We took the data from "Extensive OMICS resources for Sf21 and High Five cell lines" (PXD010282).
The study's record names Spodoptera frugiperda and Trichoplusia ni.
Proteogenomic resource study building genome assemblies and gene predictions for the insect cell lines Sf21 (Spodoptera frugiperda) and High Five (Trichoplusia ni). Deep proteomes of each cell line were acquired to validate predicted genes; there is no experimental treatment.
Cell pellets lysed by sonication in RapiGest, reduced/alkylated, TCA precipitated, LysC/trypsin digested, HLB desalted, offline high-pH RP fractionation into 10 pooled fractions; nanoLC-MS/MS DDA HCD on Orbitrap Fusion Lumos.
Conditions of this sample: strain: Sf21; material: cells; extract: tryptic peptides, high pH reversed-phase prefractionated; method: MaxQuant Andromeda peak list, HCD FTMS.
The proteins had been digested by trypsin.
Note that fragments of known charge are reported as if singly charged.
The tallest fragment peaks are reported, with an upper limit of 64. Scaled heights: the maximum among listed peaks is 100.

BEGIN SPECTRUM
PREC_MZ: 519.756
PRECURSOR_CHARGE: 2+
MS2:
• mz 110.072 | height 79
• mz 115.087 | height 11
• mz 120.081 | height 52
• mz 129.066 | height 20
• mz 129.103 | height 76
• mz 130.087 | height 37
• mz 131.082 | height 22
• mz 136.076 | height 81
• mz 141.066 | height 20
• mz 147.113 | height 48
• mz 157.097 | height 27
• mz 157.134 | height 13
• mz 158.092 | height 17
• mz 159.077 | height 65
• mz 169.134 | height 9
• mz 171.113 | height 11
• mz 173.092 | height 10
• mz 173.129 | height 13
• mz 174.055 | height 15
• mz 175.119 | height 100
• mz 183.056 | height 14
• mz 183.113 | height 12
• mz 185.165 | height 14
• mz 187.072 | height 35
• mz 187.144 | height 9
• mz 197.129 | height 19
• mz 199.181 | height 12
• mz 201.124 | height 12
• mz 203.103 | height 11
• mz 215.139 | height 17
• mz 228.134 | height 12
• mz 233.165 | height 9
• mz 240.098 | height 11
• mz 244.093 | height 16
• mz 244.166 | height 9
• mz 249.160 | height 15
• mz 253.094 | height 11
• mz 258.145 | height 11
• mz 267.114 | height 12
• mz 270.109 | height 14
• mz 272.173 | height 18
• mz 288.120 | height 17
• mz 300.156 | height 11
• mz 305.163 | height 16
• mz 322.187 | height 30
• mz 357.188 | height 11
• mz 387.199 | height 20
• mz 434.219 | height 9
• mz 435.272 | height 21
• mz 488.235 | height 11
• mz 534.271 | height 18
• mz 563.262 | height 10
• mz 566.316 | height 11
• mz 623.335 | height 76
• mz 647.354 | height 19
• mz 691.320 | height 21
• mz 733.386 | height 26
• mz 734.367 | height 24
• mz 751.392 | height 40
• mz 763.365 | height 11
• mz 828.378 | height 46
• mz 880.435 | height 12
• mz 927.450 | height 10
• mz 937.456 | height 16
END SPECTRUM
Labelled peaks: 175.119 [y1 +R]; 322.187 [y2 +F]; 435.272 [y3 +I]; 566.316 [y4 +M]; 623.335 [y5 +G]; 751.392 [y6 +Q]; 880.435 [y7 +E]; 937.456 [y8 +G]; 159.077 [b2 +TG]; 288.120 [b3 +E]; 158.092 [y1-NH3]; 305.163 [y2-NH3]; 734.367 [y6-NH3]; 141.066 [b2-H2O]; 270.109 [b3-H2O]; 131.082 [a2]; 120.081 [F immonium]
Suggested sequence: TGEQGMIFR
ID confidence: near certain
Calculated mass: 1037.4964 Da | Backbone bonds with an ion: 8 of 8 | Observed mass: 1037.497 Da | Residues whose order the peaks leave open: none